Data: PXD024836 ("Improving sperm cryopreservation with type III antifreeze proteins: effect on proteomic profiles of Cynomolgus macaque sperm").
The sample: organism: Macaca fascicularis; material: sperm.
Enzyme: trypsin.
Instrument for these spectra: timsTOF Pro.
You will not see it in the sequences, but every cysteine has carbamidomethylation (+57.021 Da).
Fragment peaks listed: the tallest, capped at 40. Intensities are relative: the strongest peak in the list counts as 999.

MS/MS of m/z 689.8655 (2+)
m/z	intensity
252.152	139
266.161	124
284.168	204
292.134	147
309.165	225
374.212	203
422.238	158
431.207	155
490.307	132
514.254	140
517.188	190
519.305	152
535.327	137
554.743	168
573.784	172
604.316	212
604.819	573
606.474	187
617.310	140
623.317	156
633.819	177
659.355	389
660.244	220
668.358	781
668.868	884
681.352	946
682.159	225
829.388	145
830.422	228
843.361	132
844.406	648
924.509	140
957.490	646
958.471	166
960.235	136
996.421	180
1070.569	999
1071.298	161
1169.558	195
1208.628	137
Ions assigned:
y9	1070.569
parent-NH3 2+	681.352
y7	844.406
y8	957.490
b2	309.165
y10 2+	604.316
y2	284.168
b2-NH3	292.134
y4	514.254
b4	535.327
Top candidate: K(carb)HLITTQTEHK [90%]
Modifications: carbamylation on K1 | Monoisotopic mass: 1377.7365 Da | Error: -14.5 ppm | Share of listed intensity explained: 38% | Cleavages seen: 6 of 10 | Stretches of unproven order: T5-Q7, T8-E9, H10-K11